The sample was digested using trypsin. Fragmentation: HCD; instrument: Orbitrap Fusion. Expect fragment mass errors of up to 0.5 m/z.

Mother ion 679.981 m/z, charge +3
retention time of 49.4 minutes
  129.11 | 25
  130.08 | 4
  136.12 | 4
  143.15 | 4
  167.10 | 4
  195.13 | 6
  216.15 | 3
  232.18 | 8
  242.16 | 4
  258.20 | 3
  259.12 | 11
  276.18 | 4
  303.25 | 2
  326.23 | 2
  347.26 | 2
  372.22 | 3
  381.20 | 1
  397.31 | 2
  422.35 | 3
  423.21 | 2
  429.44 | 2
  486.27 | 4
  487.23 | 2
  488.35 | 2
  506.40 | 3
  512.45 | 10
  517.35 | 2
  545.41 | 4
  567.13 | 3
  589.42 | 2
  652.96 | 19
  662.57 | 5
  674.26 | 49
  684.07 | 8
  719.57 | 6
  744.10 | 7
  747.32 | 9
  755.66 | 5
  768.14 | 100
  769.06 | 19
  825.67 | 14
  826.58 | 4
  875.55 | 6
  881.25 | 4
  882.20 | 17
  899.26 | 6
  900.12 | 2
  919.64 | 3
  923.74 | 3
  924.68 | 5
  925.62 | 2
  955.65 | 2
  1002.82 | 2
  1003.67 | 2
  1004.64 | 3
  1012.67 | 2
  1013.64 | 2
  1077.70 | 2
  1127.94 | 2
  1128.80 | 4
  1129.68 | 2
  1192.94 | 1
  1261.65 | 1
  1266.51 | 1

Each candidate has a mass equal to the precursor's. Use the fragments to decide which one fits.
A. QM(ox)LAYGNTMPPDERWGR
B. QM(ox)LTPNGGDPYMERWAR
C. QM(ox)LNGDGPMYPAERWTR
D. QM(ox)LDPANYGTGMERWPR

QM(ox)LDPANYGTGMERWPR, labeled D.

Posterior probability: 99%
Annotated peaks:
684.07	y11++
719.57	y12++ +A
768.14	y13++ +P
512.45	y13+++
825.67	y14++ +D
882.20	y15++ +L
955.65	y16++ +M(ox)
276.18	b2 +QM(ox)
259.12	b2-NH3
486.27	b4-H2O
674.26	prec-H2O+++
136.12	imm Y